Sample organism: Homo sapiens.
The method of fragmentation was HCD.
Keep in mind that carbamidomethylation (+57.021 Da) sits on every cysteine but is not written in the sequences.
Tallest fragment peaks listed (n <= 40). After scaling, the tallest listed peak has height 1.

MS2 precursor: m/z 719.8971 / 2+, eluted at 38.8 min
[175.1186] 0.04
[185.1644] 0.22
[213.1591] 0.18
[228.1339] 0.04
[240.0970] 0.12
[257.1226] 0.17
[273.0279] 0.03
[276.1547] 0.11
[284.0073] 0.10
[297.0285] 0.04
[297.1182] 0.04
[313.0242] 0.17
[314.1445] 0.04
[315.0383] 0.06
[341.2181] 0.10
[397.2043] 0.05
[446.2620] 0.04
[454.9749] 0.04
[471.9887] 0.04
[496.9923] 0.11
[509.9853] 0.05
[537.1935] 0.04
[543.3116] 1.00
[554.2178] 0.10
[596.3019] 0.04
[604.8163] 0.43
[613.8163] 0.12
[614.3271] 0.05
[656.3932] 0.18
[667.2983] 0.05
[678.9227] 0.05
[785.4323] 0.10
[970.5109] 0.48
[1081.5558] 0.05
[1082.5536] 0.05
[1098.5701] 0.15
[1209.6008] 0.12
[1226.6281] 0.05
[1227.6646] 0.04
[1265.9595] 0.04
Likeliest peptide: LVQQGQELPGLEK
Reliability: 99%
Modifications: none | Share of listed intensity explained: 75% | Protein: Peroxisomal biogenesis factor 39 (PEX39, Q5I0X4) | Protein's organism: Homo sapiens | Observed mass: 1437.780 Da
What each peak is:
ion	m/z
a2	185.1644
b2	213.1591
int. VQ	228.1339
int. QQ	257.1226
y2	276.1547
int. QQG	314.1445
b3	341.2181
int. ELPG	397.2043
y4	446.2620
y5	543.3116
y11-18^2	604.8163
y11^2	613.8163
y6	656.3932
y7	785.4323
y9	970.5109
y10-17	1081.5558
y10-17 M+1	1082.5536
y10	1098.5701
y11-17	1209.6008
y11	1226.6281